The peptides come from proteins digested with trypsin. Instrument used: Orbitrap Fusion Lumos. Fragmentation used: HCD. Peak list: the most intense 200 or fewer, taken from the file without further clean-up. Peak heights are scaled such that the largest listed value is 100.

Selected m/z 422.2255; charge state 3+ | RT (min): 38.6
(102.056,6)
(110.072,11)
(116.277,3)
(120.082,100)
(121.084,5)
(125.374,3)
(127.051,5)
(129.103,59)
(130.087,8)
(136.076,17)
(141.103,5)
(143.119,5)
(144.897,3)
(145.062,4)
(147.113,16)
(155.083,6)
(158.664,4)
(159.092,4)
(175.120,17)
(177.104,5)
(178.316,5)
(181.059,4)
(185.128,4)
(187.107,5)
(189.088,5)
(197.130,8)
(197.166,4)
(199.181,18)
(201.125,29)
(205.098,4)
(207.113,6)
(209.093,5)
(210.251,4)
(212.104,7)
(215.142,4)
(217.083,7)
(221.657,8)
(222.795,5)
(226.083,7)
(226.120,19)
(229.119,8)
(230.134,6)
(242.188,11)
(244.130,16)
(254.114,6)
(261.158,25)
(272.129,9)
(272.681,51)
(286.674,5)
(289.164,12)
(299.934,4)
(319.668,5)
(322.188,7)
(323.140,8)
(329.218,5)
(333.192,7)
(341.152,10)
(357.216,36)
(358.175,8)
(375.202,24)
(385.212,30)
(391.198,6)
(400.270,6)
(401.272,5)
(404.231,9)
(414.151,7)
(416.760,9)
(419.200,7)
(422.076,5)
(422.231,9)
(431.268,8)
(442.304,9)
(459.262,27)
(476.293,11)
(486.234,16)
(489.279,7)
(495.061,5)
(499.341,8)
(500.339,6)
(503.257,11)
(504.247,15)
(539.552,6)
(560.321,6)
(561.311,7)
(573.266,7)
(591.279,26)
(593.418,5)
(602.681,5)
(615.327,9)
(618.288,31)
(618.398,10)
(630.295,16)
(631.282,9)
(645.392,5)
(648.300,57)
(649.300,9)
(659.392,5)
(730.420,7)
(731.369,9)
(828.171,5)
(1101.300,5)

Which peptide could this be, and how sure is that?
IKDIFGSENNK, 99%

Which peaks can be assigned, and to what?
120.082 is imm F, 129.103 is y1-H2O, 648.300 is y6, 357.216 is b3, 591.279 is y5, 261.158 is y2, 375.202 is y3, 630.295 is y6-H2O, 486.234 is y4-H2O, 244.130 is y2-NH3, 147.113 is y1, 504.247 is y4, 242.188 is b2, 649.300 is y6 isotope, 358.175 is y3-NH3, 130.087 is y1-NH3, 573.266 is y5-H2O, 102.056 is imm E, 329.218 is a3, 121.084 is imm F isotope

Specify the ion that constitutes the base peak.
The identity of the m/z 120.082 peak is imm F: the immonium ion of phenylalanine.

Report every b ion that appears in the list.
b2 and b3.

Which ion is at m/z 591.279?
For m/z 591.279, the assignment is y5: the last 5 residues (SENNK), charge 1+.

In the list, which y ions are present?
y1, y2, y3, y4, y5 and y6.